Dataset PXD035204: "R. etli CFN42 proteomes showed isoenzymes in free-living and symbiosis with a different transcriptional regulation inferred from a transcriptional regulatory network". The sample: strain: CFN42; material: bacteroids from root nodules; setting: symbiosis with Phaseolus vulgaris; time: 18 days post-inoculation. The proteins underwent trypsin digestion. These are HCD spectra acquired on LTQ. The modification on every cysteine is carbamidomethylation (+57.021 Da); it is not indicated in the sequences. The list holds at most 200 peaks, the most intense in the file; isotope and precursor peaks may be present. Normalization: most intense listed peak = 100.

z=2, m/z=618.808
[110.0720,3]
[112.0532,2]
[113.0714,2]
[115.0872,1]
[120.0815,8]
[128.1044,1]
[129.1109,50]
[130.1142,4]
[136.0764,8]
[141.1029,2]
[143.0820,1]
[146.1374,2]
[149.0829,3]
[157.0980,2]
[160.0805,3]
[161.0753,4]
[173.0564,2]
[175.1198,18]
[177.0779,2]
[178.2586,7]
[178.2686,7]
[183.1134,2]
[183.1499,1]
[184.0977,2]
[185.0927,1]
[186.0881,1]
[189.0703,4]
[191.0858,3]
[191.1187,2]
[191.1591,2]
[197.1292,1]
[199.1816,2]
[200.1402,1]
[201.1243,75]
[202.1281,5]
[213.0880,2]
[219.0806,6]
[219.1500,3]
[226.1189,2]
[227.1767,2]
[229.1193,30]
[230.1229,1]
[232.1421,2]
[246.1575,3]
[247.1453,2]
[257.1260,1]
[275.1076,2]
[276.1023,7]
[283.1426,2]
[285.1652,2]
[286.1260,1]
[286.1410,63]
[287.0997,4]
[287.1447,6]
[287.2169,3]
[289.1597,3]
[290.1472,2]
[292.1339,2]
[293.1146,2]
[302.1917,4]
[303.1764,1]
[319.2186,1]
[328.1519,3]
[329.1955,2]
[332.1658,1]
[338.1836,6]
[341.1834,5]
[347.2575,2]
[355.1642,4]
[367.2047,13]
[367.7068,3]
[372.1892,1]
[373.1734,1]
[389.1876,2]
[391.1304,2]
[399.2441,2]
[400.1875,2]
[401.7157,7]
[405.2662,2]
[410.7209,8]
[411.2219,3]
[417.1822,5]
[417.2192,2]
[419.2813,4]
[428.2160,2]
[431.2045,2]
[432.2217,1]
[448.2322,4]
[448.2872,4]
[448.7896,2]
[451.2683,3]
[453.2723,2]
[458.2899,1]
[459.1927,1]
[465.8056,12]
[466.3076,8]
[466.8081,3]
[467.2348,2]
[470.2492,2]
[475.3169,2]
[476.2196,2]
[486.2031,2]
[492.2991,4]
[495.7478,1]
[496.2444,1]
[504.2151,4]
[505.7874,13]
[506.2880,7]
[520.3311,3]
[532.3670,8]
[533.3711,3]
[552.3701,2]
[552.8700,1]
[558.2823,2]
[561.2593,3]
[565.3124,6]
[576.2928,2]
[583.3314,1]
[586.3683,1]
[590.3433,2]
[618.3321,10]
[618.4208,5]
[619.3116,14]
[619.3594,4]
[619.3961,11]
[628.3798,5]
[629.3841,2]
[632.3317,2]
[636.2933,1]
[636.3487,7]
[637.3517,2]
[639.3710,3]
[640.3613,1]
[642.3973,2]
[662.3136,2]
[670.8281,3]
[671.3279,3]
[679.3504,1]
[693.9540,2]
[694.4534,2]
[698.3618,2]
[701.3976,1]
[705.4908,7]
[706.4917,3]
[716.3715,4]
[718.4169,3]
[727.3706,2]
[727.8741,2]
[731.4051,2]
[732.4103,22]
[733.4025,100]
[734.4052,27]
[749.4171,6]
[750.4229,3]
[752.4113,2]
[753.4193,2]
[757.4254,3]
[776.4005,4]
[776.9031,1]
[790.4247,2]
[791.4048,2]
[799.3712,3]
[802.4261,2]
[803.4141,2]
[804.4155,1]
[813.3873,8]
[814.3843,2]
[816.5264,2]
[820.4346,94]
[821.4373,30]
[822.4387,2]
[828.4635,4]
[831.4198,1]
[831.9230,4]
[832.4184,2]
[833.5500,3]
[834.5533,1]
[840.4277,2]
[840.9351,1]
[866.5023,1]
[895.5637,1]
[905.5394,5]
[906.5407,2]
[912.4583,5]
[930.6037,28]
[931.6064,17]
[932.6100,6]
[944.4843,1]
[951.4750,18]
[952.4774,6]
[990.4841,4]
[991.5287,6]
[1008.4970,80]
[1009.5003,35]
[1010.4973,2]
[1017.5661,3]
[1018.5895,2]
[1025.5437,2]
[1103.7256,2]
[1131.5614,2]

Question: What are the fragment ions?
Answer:
y1 +R 175.1198
y2 +Y 338.1836
y3 +I 451.2683
y4 +N 565.3124
y5 +A 636.3487
y6 +P 733.4025
y6^2 367.2047
y7 +S 820.4346
y7^2 410.7209
y8 +M 951.4750
y9 +G 1008.4970
b2 +DL 229.1193
b3 +G 286.1410
b4 +M 417.1822
b5 +S 504.2151
y6-NH3 716.3715
y7-H2O 802.4261
y7-NH3 803.4141
y7-H2O^2 401.7157
y8-H2O^2 467.2348
y9-H2O 990.4841
y9-H2O^2 495.7478
y9-NH3^2 496.2444
b5-H2O 486.2031
a2 201.1243
a4 389.1876
a5 476.2196
internal SP-CO 157.0980
internal GM-CO 161.0753
internal SP 185.0927
internal AN 186.0881
internal GM 189.0703
internal MS-CO 191.0858
internal MS 219.0806
internal GMS 276.1023
internal PAN 283.1426
Y immonium 136.0764
a2 M+1 202.1281
b2 M+1 230.1229
b3 M+1 287.1447
y6^2 M+1 367.7068
y7^2 M+1 411.2219
y5 M+1 637.3517
y6 M+1 734.4052
y7-NH3 M+1 804.4155
y7 M+1 821.4373
y7 M+2 822.4387
y8 M+1 952.4774
y9 M+1 1009.5003
y9 M+2 1010.4973

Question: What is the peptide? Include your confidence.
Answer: DLGMSPANIYR
Assignment confidence: 99%
Other contenders: -

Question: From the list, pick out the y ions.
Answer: y1, y2, y3, y4, y5, y6, y7, y8 and y9.